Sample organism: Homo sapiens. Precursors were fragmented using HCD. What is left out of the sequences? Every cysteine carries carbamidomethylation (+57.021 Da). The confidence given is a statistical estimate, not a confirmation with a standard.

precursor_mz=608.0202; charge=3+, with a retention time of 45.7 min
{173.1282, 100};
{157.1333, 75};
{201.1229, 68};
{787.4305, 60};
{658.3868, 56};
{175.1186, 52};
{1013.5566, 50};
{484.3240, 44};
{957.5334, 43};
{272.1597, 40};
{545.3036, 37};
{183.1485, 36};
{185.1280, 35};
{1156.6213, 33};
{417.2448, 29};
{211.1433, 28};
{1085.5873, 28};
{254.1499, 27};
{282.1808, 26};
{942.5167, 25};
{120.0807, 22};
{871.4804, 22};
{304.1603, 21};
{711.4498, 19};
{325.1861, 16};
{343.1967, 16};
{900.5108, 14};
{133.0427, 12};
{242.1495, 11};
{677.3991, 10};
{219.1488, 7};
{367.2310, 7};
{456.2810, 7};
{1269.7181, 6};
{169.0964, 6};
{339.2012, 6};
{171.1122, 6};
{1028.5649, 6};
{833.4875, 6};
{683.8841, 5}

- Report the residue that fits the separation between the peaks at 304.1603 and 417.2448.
  gap=113.0845; residue=leucine or isoleucine (L/I); residue mass=113.0841

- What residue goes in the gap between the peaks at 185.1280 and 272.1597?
  A gap of 87.0317 fits serine (S), residue mass 87.0320.

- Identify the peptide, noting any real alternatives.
  ALSLAPLAGAGLELQLER
Confidence in the match: 0.98

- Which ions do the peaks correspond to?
  157.1333 = a_2, 169.0964 = internal-AP, 171.1122 = internal-GL, 173.1282 = internal-LS-CO, 175.1186 = y_1, 183.1485 = internal-PL-CO, 185.1280 = b_2, 201.1229 = internal-LS, 211.1433 = internal-PL, 242.1495 = internal-LQ, 254.1499 = b_3-H2O, 272.1597 = b_3, 282.1808 = internal-LAP, 304.1603 = y_2, 339.2012 = internal-PLAG, 367.2310 = b_4-H2O, 417.2448 = y_3, 456.2810 = b_5, 545.3036 = y_4, 658.3868 = y_5, 683.8841 = y_13^2, 787.4305 = y_6, 900.5108 = y_7, 957.5334 = y_8, 1028.5649 = y_9, 1085.5873 = y_10, 1156.6213 = y_11, 1269.7181 = y_12

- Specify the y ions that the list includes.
  y1, y2, y3, y4, y5, y6, y7, y8, y9, y10, y11, y12 and y13.